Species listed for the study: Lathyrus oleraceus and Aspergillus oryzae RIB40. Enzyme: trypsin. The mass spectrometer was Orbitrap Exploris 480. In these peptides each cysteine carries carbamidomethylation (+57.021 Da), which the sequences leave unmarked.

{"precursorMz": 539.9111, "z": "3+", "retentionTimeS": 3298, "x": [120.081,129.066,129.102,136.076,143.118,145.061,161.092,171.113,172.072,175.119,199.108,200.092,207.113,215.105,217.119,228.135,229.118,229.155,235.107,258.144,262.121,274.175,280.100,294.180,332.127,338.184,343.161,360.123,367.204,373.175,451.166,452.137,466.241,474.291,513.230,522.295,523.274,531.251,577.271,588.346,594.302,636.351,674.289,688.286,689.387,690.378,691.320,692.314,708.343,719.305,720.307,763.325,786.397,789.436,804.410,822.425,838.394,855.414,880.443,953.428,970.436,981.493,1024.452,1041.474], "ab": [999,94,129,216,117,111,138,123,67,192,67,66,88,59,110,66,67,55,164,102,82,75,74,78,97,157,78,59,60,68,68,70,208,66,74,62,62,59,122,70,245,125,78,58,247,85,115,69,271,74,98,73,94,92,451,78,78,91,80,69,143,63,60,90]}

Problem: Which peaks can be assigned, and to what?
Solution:
175.119  y1 +R
338.184  y2 +Y
466.241  y3 +Q
594.302  y4 +Q
708.343  y5 +N
855.414  y6 +F
970.436  y7 +D
1041.474  y8 +A
129.066  b2 +AG
228.135  b3 +V
343.161  b4 +D
577.271  b6 +SF
763.325  b8 +AD
1024.452  b10 +FN
691.320  y5-NH3
838.394  y6-NH3
207.113  int SF-CO
215.105  int VD
235.107  int SF
262.121  int FN
120.081  F immonium
136.076  Y immonium

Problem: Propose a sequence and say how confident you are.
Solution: AGVDSFADFNQQYR (99%)

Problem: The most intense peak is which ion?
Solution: At m/z 120.081: F immonium, corresponding to the immonium ion of phenylalanine.

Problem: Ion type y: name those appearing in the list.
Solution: y1, y2, y3, y4, y5, y6, y7 and y8.